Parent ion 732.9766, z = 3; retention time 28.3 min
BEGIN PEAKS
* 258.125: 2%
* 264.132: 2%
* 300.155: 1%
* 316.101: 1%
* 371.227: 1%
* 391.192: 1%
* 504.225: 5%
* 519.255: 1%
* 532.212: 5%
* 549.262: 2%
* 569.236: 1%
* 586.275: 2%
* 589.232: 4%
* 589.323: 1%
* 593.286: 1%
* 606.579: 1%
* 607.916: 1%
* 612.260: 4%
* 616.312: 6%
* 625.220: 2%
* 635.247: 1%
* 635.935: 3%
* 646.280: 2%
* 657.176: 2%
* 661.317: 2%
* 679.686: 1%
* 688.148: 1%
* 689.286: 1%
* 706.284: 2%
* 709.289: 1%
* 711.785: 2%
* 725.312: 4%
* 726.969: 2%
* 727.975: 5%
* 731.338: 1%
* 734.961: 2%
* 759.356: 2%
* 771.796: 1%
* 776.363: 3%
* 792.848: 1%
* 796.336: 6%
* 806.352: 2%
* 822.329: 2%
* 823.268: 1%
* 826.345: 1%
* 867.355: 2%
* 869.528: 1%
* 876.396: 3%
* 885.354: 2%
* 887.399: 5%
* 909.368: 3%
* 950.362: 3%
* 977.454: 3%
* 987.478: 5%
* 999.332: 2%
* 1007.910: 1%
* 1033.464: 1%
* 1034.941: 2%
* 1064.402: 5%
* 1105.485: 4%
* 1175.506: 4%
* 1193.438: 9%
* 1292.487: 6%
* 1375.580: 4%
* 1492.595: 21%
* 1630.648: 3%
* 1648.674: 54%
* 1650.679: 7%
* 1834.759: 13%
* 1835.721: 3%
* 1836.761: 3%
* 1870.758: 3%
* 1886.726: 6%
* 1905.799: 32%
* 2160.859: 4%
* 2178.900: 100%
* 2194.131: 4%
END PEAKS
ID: QYAWGVAEVENEDHC[+57.0215]DFK [99%]
Precursor error: -6.3 ppm; Intensity explained: 46%; Protein match: Septin-type G domain-containing protein (PDIGIT_LOCUS3028, A0A9W4U7V6); Organism: Periconia digitata; Stretches of unproven order: E8-V9, E12-D13, C15-K18
Assignments: 264.132 a2; 300.155 int(VAE); 391.192 y3-18; 532.212 b4-17; 569.236 y4; 589.232 b5-17; 612.260 y15^3; 635.935 y16^3; 706.284 y5; 726.969 precursor-18^3; 776.363 b7; 796.336 y13^2; 887.399 b8-18; 909.368 y15-17^2; 950.362 y7; 1034.941 y17^2; 1064.402 y8; 1193.438 y9; 1492.595 y12; 1630.648 y14-18; 1648.674 y14; 1834.759 y15; 1886.726 b16-17; 1905.799 y16

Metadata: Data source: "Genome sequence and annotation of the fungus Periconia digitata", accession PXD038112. The sample is from Periconia digitata. Conditions of this sample: strain: Y3 (CNCM I-4278); material: mycelium. Protease used: trypsin. MS instrument: timsTOF Pro.